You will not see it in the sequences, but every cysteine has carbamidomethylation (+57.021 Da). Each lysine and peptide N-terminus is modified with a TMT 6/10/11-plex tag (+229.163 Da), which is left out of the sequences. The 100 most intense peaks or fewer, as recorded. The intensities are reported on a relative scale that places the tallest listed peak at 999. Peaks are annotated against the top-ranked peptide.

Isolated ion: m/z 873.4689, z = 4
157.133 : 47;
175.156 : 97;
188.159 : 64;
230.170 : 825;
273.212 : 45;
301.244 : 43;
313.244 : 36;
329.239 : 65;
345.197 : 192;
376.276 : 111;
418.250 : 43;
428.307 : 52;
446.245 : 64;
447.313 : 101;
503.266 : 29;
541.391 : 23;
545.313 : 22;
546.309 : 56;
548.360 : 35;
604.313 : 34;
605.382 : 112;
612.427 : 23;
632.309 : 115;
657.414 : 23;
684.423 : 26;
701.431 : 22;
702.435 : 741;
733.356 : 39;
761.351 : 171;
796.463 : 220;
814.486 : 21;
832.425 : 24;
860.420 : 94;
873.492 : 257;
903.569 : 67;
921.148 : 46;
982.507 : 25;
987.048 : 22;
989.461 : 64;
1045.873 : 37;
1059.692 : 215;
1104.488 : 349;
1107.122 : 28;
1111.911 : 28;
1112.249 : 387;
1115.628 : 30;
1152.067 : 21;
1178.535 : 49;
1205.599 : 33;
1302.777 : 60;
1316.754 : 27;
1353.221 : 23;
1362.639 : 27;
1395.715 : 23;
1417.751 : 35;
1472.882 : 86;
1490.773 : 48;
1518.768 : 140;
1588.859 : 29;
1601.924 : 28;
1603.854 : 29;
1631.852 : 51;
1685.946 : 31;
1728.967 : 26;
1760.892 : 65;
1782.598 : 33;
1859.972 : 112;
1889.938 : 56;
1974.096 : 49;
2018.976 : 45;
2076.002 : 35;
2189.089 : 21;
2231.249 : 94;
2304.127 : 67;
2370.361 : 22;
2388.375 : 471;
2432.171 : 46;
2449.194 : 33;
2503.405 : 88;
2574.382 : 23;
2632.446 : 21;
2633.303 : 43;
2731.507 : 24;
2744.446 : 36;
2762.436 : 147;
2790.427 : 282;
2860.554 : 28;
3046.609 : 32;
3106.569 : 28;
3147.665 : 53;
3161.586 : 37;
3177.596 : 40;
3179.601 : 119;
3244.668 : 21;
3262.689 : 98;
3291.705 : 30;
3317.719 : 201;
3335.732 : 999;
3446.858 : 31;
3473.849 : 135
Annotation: 376.276 = y1 +K; 447.313 = y2 +A; 548.360 = y3 +T; 605.382 = y4 +G; 702.435 = y5 +P; 1059.692 = y6 +K; 1302.777 = y8 +NE; 1472.882 = y10 +GL; 1601.924 = y11 +E; 987.048 = y14^2 +IEE; 796.463 = y16^3 +GK; 345.197 = b1 +D; 446.245 = b2 +T; 503.266 = b3 +G; 632.309 = b4 +E; 761.351 = b5 +E; 860.420 = b6 +V; 989.461 = b7 +E; 1104.488 = b8 +D; 1518.768 = b10 +GK; 1631.852 = b11 +I; 1760.892 = b12 +E; 1889.938 = b13 +E; 2018.976 = b14 +E; 2076.002 = b15 +G; 2189.089 = b16 +L; 1152.067 = b17^2 +N; 2432.171 = b18 +E; 684.423 = y5-18; 2370.361 = y16-17; 418.250 = a2; 604.313 = a4; 733.356 = a5; 832.425 = a6; 1490.773 = a10; 1603.854 = a11; 657.414 = internal GKIE; 230.170 = intact tag
Peptide candidates: {"DTGEEVEDGKIEEEGLNEKPGTAK": "almost certain, 99%"}
Molecular formula: C138[13C]16H252N32[15N]4O54
Calculated mass: 3489.8498 Da
Mass error: -0.9 ppm
Share of listed intensity explained: 46%
Backbone bonds with an ion: 22 of 23
Order taken from the database: G9-K10

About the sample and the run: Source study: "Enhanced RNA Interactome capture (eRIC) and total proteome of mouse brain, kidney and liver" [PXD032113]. The biological source of the sample is Mus musculus. Sample details: strain: C57BL/6J; genotype: wild type. Protease: trypsin. For these measurements the instrument was Orbitrap Fusion Lumos.